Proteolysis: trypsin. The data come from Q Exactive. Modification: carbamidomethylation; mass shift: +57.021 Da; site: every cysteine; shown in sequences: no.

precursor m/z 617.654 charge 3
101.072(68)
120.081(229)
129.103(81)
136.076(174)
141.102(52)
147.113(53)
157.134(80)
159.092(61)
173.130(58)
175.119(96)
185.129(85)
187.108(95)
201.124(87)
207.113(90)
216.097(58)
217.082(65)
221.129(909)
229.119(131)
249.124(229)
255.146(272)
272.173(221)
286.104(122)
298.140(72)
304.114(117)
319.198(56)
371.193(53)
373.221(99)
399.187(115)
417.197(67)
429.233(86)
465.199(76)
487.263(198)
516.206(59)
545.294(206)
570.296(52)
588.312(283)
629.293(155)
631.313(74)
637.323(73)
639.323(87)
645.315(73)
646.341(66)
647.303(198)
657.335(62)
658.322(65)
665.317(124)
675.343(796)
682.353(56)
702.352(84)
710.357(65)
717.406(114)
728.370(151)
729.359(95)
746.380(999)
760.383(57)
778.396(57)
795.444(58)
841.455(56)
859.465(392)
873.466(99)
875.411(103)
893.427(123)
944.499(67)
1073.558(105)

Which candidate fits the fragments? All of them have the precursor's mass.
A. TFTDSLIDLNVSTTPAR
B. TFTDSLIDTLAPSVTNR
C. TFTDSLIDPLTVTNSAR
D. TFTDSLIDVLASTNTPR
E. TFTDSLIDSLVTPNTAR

D, which is TFTDSLIDVLASTNTPR.

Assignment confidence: near certain
What each peak is: {"y1": 175.119, "y2": 272.173, "y3": 373.221, "y4": 487.263, "y5": 588.312, "y6": 675.343, "y7": 746.380, "y8": 859.465, "y10": 1073.558, "b2": 249.124, "b4": 465.199, "b6": 665.317, "b7": 778.396, "b8": 893.427, "y2-NH3": 255.146, "y5-H2O": 570.296, "y6-H2O": 657.335, "y6-NH3": 658.322, "y7-H2O": 728.370, "y7-NH3": 729.359, "y8-H2O": 841.455, "b6-H2O": 647.303, "b7-H2O": 760.383, "b8-H2O": 875.411, "a2": 221.129, "a6": 637.323, "int LA-CO": 157.134, "int SL-CO": 173.130, "int LA": 185.129, "int SL": 201.124, "int TN": 216.097, "int TD": 217.082, "int ID": 229.119, "int TDS-H2O": 286.104, "int TDS": 304.114, "int TDSL": 417.197, "int DSLI": 429.233, "imm(F)": 120.081}